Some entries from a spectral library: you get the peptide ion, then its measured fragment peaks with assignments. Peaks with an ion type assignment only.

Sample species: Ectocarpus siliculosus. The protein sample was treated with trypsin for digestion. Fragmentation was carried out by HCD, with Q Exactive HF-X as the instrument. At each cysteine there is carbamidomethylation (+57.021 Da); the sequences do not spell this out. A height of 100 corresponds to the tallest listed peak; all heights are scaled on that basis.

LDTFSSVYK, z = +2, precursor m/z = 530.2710
- 74.061; 6 (immonium T)
- 84.081; 4 (immonium K-NH3)
- 86.097; 100 (immonium L/I)
- 120.081; 7 (immonium F)
- 129.102; 6 (y1-H2O)
- 130.086; 2 (y1-NH3)
- 136.076; 5 (immonium Y)
- 147.113; 6 (y1)
- 201.123; 7 (a2)
- 229.118; 8 (b2)
- 310.175; 4 (y2)
- 478.262; 2 (y4-H2O)
- 496.272; 2 (y4)
- 583.309; 5 (y5)
- 730.375; 2 (y6)
- 831.428; 6 (y7)
- 928.447; 5 (y8-H2O)
- 929.429; 2 (y8-NH3)
- 946.458; 3 (y8)
Conf.: 0.99

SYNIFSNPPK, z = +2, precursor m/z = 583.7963
- 84.081; 9 (immonium K-NH3)
- 86.097; 41 (immonium L/I)
- 87.056; 24 (immonium N)
- 120.081; 21 (immonium F)
- 129.103; 17 (y1-H2O)
- 130.087; 5 (y1-NH3)
- 136.076; 26 (immonium Y)
- 147.113; 12 (y1)
- 195.113; 2 (int PP)
- 200.140; 22 (int NI-CO)
- 223.108; 100 (a2)
- 226.155; 2 (y2-H2O)
- 228.135; 7 (int NI)
- 244.166; 12 (y2)
- 250.118; 2 (int YN-CO)
- 251.103; 26 (b2)
- 278.114; 6 (int YN)
- 323.209; 3 (y3-H2O)
- 337.148; 3 (a3)
- 341.218; 60 (y3)
- 349.150; 2 (int FSN)
- 365.146; 19 (b3)
- 393.211; 2 (y7-NH3(2+))
- 438.234; 4 (y4-NH3)
- 450.235; 3 (y8-NH3(2+))
- 455.263; 5 (y4)
- 478.226; 2 (b4)
- 525.266; 2 (y5-NH3)
- 542.294; 12 (y5)
- 689.362; 34 (y6)
- 802.446; 9 (y7)
- 899.463; 3 (y8-NH3)
- 916.491; 13 (y8)
Conf.: 0.99

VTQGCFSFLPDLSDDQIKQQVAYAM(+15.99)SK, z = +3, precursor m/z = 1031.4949
- 234.145; 6 (y2)
- 287.136; 6 (int TQG)
- 311.171; 17 (b3-H2O)
- 326.171; 6 (int LPD)
- 346.117; 10 (int QGC)
- 381.179; 12 (y3)
- 386.204; 10 (b4)
- 388.218; 6 (y4-CH4SO)
- 447.165; 7 (int TQGC)
- 452.218; 21 (y4)
- 528.228; 10 (b5-H2O)
- 615.279; 17 (y5)
- 622.318; 6 (y6-CH4SO)
- 686.318; 22 (y6)
- 785.386; 9 (y7)
- 864.417; 6 (y15(2+))
- 913.442; 11 (y8)
- 920.959; 10 (y16(2+))
- 921.459; 13 (y16(2+) 13C)
- 978.482; 7 (y17(2+))
- 995.000; 39 (y18-CH4SO(2+))
- 1018.494; 11 (y18-NH3(2+))
- 1022.478; 7 (b9-H2O)
- 1023.469; 7 (b9-NH3)
- 1026.998; 100 (y18(2+))
- 1041.501; 14 (y9)
- 1051.541; 13 (y19-CH4SO(2+))
- 1083.542; 28 (y19(2+))
- 1169.596; 25 (y10)
- 1200.600; 23 (y21(2+))
- 1274.129; 14 (y22(2+))
- 1274.627; 24 (y22(2+) 13C)
- 1410.732; 6 (y12)
- 1525.769; 7 (y13)
- 1727.829; 6 (y15)
- 1728.825; 7 (y15 13C)
- 1988.997; 7 (y18-CH4SO)
- 2052.990; 16 (y18)
Conf.: 0.99